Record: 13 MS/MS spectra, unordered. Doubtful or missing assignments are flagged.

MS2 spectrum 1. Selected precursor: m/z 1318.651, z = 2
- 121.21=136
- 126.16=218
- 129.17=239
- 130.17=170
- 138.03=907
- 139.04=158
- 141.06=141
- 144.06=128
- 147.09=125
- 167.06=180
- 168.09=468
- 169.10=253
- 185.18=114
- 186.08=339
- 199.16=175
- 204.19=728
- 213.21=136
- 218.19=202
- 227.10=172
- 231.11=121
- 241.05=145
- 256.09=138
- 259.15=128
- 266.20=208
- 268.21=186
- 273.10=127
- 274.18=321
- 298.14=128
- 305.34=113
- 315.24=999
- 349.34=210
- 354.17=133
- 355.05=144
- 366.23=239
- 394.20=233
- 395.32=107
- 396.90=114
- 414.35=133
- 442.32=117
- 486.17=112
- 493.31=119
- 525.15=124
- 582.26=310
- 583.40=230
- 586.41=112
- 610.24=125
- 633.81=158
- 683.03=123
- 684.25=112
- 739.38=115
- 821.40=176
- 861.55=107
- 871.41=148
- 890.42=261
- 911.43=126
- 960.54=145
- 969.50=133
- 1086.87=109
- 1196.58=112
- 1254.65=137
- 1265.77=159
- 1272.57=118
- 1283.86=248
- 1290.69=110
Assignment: none found

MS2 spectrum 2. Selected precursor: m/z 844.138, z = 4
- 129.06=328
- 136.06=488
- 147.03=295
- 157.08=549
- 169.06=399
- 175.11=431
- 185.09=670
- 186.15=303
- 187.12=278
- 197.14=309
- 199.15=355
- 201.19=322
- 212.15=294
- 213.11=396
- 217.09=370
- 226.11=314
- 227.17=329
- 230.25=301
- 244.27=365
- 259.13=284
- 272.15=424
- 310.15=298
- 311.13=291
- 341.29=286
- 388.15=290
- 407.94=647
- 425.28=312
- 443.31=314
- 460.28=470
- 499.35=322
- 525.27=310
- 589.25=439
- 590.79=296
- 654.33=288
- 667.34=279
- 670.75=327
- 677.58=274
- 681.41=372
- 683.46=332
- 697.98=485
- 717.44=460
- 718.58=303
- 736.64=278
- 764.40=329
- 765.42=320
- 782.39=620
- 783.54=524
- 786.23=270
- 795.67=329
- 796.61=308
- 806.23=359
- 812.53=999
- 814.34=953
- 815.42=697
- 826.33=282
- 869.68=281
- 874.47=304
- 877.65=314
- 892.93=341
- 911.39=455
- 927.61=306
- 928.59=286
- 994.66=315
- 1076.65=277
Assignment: unassigned

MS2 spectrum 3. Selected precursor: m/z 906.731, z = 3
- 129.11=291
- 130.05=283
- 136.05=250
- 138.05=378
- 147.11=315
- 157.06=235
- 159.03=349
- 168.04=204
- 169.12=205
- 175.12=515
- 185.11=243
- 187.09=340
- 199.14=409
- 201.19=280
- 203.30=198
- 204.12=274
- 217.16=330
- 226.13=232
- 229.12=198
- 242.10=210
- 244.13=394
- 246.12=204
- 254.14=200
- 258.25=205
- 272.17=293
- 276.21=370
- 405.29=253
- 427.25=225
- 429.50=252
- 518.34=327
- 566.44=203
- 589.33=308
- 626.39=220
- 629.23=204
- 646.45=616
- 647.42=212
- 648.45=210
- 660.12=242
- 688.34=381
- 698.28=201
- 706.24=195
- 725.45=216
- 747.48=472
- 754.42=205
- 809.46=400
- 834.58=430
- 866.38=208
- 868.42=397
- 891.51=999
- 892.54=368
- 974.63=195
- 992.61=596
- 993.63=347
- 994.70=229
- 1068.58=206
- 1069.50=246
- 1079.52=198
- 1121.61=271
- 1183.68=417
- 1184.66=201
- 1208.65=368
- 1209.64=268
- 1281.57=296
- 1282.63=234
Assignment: no peptide assigned

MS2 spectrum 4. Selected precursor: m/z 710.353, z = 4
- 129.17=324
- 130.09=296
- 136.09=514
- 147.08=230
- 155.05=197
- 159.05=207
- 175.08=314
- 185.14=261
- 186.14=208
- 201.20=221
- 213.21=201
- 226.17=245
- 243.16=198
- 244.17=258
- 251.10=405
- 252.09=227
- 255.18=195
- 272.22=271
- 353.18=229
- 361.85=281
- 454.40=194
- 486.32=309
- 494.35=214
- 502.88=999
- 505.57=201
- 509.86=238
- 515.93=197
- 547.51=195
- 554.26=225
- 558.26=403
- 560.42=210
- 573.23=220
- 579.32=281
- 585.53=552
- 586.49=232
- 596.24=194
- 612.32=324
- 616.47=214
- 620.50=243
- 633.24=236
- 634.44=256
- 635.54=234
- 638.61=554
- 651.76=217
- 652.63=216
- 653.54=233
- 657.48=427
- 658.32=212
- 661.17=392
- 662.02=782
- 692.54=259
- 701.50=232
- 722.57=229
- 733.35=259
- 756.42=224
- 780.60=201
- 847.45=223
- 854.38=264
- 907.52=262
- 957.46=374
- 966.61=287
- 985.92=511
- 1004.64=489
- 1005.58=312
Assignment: no peptide assigned

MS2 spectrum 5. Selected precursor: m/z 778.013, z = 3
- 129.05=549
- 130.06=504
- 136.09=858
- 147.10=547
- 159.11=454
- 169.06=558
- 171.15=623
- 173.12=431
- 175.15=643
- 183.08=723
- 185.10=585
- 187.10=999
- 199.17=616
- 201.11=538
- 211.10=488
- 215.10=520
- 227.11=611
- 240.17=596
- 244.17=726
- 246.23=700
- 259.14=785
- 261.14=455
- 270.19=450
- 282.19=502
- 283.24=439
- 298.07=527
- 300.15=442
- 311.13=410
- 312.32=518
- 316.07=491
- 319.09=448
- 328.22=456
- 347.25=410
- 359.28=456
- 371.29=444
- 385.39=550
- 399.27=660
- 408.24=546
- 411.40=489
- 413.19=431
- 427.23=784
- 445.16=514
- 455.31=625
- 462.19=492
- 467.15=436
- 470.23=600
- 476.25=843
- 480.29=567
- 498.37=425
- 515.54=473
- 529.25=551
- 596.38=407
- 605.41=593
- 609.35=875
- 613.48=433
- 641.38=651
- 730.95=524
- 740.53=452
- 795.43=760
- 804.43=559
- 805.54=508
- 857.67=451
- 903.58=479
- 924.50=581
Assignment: none found

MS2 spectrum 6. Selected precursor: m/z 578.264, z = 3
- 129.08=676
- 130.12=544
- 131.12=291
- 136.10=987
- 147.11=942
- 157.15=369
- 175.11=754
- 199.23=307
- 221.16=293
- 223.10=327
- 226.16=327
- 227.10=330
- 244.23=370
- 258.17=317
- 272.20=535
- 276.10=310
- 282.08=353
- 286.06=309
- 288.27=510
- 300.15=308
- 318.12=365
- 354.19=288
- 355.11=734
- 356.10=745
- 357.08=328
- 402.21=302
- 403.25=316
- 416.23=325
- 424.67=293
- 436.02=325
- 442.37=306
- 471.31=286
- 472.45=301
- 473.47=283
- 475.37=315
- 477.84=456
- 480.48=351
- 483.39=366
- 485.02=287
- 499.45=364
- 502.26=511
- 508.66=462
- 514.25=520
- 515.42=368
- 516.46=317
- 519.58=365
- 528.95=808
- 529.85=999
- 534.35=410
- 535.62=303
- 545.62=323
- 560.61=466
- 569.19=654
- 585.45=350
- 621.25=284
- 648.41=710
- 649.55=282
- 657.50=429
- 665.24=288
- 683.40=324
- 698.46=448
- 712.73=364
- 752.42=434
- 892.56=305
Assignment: ASYS(ph)SQHGHLAPELR
Probability: 35%
Next best: AS(ph)YSSQHGHLAPELR [25%]; ASYSS(ph)QHGHLAPELR [25%]; ASY(ph)SSQHGHLAPELR [10%]
These differ only in where the modification sits.
Source protein: Catenin delta-2 (Ctnnd2, O35927)
Assignments (best match): 136.10 (immonium Y), 175.11 (y1), 288.27 (y2), 471.31 (y12(3+) or b4-H2O), 514.25 (y4), 545.62 (p-H3PO4(3+)), 585.45 (y5), 698.46 (y6), 892.56 (y8)

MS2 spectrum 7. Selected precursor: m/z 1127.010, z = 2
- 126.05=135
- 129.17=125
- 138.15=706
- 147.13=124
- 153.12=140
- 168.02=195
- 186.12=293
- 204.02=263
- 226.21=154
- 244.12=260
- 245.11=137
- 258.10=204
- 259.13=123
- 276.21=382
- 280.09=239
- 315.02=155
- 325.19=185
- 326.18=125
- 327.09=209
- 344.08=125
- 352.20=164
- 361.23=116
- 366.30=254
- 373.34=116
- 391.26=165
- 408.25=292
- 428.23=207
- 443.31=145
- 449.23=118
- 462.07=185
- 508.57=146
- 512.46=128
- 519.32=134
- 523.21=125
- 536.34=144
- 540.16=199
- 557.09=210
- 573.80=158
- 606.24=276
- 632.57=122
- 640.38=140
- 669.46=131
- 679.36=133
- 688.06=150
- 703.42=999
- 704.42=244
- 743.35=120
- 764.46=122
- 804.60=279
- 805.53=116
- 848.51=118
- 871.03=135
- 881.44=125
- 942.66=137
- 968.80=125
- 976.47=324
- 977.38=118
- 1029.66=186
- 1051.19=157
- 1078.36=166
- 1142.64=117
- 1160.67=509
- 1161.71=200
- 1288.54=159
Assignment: not identified

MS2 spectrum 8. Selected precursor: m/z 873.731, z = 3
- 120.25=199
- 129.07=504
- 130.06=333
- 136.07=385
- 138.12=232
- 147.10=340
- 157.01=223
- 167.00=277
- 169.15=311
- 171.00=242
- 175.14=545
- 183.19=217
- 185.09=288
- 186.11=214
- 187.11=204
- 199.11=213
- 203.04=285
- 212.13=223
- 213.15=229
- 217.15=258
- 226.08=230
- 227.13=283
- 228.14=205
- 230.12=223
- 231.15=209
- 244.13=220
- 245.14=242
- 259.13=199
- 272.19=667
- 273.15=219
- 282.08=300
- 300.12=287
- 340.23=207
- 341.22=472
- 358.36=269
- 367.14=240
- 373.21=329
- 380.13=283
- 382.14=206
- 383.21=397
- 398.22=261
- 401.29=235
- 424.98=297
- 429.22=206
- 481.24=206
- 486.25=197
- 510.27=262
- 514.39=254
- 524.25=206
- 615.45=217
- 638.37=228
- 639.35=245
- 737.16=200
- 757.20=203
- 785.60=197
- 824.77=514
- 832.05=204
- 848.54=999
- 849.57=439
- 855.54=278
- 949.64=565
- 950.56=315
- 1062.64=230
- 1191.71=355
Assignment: unknown

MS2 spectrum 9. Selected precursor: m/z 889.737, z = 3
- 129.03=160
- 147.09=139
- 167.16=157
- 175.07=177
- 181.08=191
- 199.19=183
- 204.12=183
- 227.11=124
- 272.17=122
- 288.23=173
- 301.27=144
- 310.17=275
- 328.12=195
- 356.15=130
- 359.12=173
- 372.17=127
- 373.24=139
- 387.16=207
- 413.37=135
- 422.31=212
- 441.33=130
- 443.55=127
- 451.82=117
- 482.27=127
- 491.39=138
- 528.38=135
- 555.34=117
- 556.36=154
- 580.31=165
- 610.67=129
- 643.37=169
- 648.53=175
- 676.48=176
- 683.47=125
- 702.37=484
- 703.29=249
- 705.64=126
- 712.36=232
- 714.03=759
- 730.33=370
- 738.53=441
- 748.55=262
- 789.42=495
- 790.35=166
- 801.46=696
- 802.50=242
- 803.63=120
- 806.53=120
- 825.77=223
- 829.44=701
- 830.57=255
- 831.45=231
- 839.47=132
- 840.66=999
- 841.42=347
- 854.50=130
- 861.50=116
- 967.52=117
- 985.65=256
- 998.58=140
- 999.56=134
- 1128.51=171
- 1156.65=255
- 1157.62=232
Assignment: unassigned

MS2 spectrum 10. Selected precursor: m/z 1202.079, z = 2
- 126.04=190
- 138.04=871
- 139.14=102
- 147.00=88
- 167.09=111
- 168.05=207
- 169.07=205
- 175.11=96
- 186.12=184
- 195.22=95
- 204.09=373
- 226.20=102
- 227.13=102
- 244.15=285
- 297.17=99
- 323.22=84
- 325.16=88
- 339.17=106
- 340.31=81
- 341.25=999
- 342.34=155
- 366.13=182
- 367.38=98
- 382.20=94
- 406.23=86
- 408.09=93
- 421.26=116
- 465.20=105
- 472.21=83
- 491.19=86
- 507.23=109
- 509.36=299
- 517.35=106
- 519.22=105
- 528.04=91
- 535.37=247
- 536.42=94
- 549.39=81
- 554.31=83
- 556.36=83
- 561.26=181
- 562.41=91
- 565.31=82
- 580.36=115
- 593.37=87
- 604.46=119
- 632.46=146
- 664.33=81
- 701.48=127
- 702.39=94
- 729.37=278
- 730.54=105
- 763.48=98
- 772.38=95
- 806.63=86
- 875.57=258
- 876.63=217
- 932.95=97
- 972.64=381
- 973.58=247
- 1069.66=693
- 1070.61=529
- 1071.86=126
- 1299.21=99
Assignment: GPVAGTGAST(ph)PEGTAPPPPTAPAPPK
Probability: 50%
Next best: GPVAGTGAS(ph)TPEGTAPPPPTAPAPPK [15%]; GPVAGTGASTPEGT(ph)APPPPTAPAPPK [15%]; other [20%]
These differ only in where the modification sits.
Source protein: Nonsense-mediated mRNA decay factor SMG9 (Smg9, Q9DB90)
Assignments (best match): 226.20 (a3 or y2-H2O), 227.13 (y2-NH3), 244.15 (y2), 297.17 (a4), 323.22 (y3-H2O), 325.16 (b4), 341.25 (y3), 382.20 (b5), 465.20 (b6-H2O), 509.36 (y5), 580.36 (y6), 593.37 (b8-H2O), 875.57 (y9), 972.64 (y10), 973.58 (y10 M+1), 1069.66 (y11), 1070.61 (y11 M+1)

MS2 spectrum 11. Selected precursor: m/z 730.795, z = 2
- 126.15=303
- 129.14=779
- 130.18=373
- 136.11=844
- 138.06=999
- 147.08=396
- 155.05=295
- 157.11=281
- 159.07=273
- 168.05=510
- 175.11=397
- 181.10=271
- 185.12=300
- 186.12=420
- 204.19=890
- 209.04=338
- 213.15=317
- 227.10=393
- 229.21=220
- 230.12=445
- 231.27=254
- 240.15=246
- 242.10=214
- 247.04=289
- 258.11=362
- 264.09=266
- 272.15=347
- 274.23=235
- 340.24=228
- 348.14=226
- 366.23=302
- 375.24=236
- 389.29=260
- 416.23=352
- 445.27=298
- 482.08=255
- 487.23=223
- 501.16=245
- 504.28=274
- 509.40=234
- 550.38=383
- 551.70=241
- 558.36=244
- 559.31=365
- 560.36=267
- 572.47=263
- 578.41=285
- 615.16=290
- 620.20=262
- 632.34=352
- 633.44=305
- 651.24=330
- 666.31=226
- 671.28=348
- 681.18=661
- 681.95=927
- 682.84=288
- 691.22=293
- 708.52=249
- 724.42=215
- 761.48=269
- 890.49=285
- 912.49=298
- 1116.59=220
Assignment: YT(ph)PEEEQDLEK
Probability: 99%
PTMs: phosphorylation on T2 | Source protein: Protein ITPRID2 (Itprid2, Q922B9)
Assignments: 129.14 (y1-H2O), 147.08 (y1), 247.04 (b2-H3PO4), 389.29 (y3), 487.23 (y4-NH3), 504.28 (y4), 632.34 (y5), 681.95 (p-H3PO4(2+)), 761.48 (y6), 890.49 (y7), 1116.59 (y9)

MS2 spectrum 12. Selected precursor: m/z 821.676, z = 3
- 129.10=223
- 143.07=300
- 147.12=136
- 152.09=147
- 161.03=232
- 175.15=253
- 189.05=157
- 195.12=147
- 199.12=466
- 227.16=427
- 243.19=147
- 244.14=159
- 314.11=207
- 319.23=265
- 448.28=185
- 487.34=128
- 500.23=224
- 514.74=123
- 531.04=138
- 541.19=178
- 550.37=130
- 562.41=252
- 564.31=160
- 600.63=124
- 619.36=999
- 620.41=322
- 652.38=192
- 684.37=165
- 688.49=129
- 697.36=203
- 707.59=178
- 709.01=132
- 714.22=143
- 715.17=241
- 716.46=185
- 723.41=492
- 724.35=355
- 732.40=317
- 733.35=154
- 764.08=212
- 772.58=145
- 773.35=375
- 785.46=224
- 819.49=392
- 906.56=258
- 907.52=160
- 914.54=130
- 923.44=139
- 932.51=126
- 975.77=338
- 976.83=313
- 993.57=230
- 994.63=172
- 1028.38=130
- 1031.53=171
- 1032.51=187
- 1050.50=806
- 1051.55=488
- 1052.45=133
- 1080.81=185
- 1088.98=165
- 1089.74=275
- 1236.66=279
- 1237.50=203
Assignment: STPESGES(ph)DKESVGSSSLGNEGSR
Probability: 50%
Next best: STPES(ph)GESDKESVGSSSLGNEGSR [30%]; STPESGESDKES(ph)VGSSSLGNEGSR [15%]
These differ only in where the modification sits.
Source protein: OTU domain-containing protein 7B (Otud7b, B2RUR8)
Assignments (best match): 175.15 (y1), 189.05 (b2), 319.23 (y3), 448.28 (y4), 562.41 (y5), 619.36 (y6), 620.41 (y6 M+1), 688.49 (b7), 707.59 (b13(2+)), 732.40 (y7), 733.35 (y7 M+1), 819.49 (y8), 906.56 (y9), 907.52 (y9 M+1), 932.51 (y19-H3PO4(2+)), 993.57 (y10), 994.63 (y10 M+1), 1032.51 (y11-H2O), 1050.50 (y11), 1051.55 (y11 M+1), 1089.74 (y21(2+)), 1236.66 (y13), 1237.50 (y13 M+1)

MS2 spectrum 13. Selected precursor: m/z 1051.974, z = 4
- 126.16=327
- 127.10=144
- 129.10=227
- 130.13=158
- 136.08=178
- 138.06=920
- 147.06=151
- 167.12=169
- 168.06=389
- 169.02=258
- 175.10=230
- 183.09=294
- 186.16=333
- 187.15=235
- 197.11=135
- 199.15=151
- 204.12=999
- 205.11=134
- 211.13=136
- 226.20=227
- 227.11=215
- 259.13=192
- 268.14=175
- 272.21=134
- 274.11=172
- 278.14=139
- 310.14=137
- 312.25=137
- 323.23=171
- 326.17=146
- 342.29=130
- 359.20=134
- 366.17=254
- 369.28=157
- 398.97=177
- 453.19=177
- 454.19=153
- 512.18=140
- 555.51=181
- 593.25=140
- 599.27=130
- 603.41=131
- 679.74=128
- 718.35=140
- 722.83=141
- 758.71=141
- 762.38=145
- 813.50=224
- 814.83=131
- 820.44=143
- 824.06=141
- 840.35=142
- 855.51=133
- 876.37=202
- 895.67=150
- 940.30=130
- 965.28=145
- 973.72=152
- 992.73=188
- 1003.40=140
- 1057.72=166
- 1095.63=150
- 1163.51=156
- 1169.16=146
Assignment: unidentified

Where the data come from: Material from Mus musculus was analysed. The mass spectrometer was Orbitrap Fusion Lumos. Expect fragment mass errors of up to 0.5 m/z.